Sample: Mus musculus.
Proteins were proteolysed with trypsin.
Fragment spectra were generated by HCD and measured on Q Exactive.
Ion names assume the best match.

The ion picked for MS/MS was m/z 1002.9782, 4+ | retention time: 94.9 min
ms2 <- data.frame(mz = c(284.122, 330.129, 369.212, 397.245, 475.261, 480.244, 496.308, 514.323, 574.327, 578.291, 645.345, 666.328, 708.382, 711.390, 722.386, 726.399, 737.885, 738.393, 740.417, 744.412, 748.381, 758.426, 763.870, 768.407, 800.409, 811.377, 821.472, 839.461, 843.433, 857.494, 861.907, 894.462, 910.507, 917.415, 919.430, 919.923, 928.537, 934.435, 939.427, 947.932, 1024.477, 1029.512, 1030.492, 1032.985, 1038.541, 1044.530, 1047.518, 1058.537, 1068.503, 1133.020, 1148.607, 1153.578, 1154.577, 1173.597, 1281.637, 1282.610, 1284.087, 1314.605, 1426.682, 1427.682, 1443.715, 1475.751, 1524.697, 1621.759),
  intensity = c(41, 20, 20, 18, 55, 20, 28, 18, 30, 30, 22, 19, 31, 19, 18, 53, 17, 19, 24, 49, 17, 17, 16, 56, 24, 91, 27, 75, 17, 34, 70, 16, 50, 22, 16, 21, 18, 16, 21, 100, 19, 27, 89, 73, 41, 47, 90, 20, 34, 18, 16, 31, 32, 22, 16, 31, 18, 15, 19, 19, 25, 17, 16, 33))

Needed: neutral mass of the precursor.
Neutral mass = 4 × (m/z − 1.00728) = 4007.884 Da.

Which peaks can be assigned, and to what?
y4 = 475.261, y5 = 574.327, y6 = 711.390, y7 = 768.407, y10 = 1038.541, y11 = 1153.578, y12 = 1282.610, y14 = 1524.697, y15 = 1621.759, y15++ = 811.377, y16++ = 861.907, y17++ = 919.430, y18++ = 947.932, y20++ = 1032.985, y21++ = 1068.503, y22++ = 1133.020, b9 = 934.435, b10 = 1047.518, b14 = 1443.715, y18-NH3++ = 939.427, y20-NH3++ = 1024.477, b9-NH3 = 917.415, b10-H2O = 1029.512, b10-NH3 = 1030.492, b14-NH3 = 1426.682, internal PEG = 284.122, internal AEE = 330.129, internal PHTEI = 578.291, y17++ isotope = 919.923, y11 isotope = 1154.577, b14-NH3 isotope = 1427.682

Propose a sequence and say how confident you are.
QAAAQPHTEIPEGITAEEAGIGDTPNQEDQAAGHVTQAR (prob. 0.99)

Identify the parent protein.
Isoform Tau-A of Microtubule-associated protein tau (Mapt, P10637-2), residues 77 to 115.

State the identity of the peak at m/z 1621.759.
That peak, m/z 1621.759, is y15: the last 15 residues (PNQEDQAAGHVTQAR), charge 1+.